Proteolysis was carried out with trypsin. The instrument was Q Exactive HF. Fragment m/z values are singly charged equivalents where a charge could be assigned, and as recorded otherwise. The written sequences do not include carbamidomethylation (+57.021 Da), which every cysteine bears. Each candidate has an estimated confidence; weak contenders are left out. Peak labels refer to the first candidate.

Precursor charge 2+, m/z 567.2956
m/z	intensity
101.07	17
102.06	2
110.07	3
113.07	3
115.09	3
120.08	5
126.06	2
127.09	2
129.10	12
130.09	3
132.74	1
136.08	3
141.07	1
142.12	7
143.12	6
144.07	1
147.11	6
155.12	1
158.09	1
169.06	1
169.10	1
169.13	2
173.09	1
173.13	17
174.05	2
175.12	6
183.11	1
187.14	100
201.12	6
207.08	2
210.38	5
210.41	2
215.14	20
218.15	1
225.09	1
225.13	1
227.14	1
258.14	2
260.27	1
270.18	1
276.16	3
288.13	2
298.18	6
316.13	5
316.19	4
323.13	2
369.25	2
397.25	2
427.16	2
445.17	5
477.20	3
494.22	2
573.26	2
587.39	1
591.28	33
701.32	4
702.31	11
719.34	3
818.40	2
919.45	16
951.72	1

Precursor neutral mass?
By the relation M = (m/z − 1.00728) × 2, M is 1132.577 Da.

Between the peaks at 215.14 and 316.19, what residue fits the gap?
They sit 101.05 apart, and that matches threonine (T) (residue mass 101.05).

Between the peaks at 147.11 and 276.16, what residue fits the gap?
Delta = 129.05; match: glutamate (E) (residue mass 129.04).

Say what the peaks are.
101.07: Imm-Q
102.06: Imm-E
129.10: y1-H2O
130.09: y1-NH3
147.11: y1
173.13: int TV-CO
183.11: int TV-H2O
187.14: a2
201.12: int TV
215.14: b2
258.14: y2-H2O
276.16: y2
288.13: int PW[+31.9898]-CO
298.18: b3-H2O
316.13: int PW[+31.9898]
316.19: b3
397.25: b4-H2O
427.16: int PW[+31.9898]E-H2O
445.17: int PW[+31.9898]E
477.20: y3-NH3
494.22: y3
591.28: y4
701.32: y5-H2O
702.31: y5-NH3
719.34: y5
818.40: y6
919.45: y7

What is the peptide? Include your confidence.
TITVQPW[+31.9898]EK
Certainty: 90%

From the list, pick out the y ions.
y1, y2, y3, y4, y5, y6 and y7.

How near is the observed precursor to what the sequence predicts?
The expected m/z is 567.2955, making the error +0.2 ppm.

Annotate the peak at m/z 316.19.
m/z 316.19 is identified as b3, representing the first 3 residues (TIT), charge 1+.